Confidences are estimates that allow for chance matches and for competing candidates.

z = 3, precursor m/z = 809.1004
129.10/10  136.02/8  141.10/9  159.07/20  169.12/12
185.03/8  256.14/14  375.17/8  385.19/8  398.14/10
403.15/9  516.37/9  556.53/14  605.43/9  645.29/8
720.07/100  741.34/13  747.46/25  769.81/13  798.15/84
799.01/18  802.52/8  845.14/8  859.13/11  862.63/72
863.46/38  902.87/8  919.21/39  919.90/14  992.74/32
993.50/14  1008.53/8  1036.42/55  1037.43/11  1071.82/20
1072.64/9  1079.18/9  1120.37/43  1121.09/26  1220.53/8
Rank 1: SVPASFLEGVPTEQPYVPRVPR (prob. 90%)
Modifications: none; Precursor error: -0.3 ppm; Matched intensity: 65%; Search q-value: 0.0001; Source protein: TRAF-type zinc finger domain-containing protein 1 (trafd1.L, A0A1L8I1A6); Protein positions: 511-532; Protein's organism: Xenopus laevis; Measured neutral mass: 2424.279 Da
Peak labels: Imm-Y (136.02) | a2 (159.07) | b2-18 (169.12) | a3 (256.14) | y9(2+) (556.53) | y12(2+) (720.07) | y20(3+) (747.46) | y13(2+) (769.81) | y14(2+) (798.15) | y15(2+) (862.63) | y16(2+) (919.21) | y17(2+) (992.74) | y18(2+) (1036.42) | y19(2+) (1071.82) | y20(2+) (1120.37)

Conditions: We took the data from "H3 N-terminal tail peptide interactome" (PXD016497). The sample derives from Xenopus laevis. Recorded for this sample: material: egg extract; extract: biotinylated H3.3 N-terminal tail peptide pull-down, streptavidin beads. Protease: trypsin. For these measurements the instrument was Orbitrap Fusion and fragmentation was done by HCD. Fragment tolerance: 0.5 m/z.